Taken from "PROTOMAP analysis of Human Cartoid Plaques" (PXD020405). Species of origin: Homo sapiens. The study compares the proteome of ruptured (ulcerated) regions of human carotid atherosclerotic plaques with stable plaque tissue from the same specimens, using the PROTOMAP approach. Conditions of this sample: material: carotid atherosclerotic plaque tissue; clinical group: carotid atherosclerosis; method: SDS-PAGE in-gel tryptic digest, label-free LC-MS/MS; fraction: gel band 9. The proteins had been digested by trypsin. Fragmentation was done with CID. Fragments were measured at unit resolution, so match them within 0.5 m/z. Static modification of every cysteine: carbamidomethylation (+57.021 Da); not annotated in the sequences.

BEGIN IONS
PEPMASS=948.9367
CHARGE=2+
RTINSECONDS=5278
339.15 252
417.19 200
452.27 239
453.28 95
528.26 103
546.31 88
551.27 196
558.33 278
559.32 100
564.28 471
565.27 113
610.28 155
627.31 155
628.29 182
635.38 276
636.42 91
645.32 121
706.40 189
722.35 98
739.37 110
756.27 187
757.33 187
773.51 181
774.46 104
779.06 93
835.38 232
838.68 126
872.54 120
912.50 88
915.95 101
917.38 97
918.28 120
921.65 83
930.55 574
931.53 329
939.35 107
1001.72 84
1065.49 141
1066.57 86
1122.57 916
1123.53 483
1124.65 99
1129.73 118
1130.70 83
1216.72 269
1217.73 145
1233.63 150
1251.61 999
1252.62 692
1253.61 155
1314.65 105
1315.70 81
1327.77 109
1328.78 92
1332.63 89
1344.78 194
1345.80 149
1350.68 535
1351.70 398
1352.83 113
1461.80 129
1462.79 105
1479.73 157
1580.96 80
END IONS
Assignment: M[Oxidation]E[Methyl]QYANNLEELVEER
Match confidence: 0.25
Runners-up: SWNEKQCRQNMWTK picked at isotope +1 (confidence 0.10)
More than one peptide fits the precursor and some of the fragments.
Observed mass: 1895.859 Da
Identified fragments for the first candidate: 645.32 (y5), 452.27 (y7++), 627.31 (y5-H2O), 628.29 (y5-NH3), 564.28 (b4-H2O), 635.38 (b5-H2O), 739.37 (a6), 636.42 (b5-H2O isotope)